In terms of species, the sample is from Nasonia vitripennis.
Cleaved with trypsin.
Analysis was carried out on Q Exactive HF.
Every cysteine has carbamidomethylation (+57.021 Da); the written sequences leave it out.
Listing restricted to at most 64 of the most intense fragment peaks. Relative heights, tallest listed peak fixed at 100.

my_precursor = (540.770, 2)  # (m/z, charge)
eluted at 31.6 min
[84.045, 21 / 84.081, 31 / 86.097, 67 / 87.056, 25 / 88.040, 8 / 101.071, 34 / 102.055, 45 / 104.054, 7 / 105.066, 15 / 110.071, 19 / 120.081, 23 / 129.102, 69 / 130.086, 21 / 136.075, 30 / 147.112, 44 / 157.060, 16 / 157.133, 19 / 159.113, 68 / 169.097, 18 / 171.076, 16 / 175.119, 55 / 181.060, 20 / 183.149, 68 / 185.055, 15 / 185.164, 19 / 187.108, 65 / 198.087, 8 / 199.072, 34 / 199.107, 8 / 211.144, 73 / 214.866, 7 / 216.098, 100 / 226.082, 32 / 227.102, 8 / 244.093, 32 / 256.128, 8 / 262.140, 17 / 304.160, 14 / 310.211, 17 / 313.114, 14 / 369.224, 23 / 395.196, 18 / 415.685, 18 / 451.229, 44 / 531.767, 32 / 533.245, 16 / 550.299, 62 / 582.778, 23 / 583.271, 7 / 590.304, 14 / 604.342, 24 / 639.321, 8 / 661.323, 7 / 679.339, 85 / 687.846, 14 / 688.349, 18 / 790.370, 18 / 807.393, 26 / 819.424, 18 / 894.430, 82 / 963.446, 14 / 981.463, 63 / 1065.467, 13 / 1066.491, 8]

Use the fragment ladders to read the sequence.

The precursor appears at m/z 540.770 with charge 2+; its neutral mass is 1079.525 Da.

Beginning at water plus a proton (19.018), read the y ions from the C-terminus:
y1 175.119: +156.101 = R
y2 304.160: +129.041 = E
y3 451.229: +147.069 = F
y4 550.299: +99.070 = V
y5 679.339: +129.040 = E
y6 807.393: +128.054 = Q
y7 894.430: +87.037 = S
y8 981.463: +87.033 = S
Subtract the last y ion from the whole peptide (MH+): 99.07 = V

The matched peptide is VSSQEVFER, calculated mass 1079.525 Da.

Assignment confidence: very strong
Ions assigned: 84.045: imm. E-H2O, 101.071: imm. Q, 102.055: imm. E, 120.081: imm. F, 159.113: a2, 169.097: b2-H2O, 175.119: y1, 187.108: b2, 256.128: b3-H2O, 304.160: y2, 395.196: y6-H2O++, 451.229: y3, 531.767: p-H2O++, 550.299: y4, 661.323: y5-H2O, 679.339: y5, 790.370: y6-NH3, 807.393: y6, 894.430: y7, 963.446: y8-H2O, 981.463: y8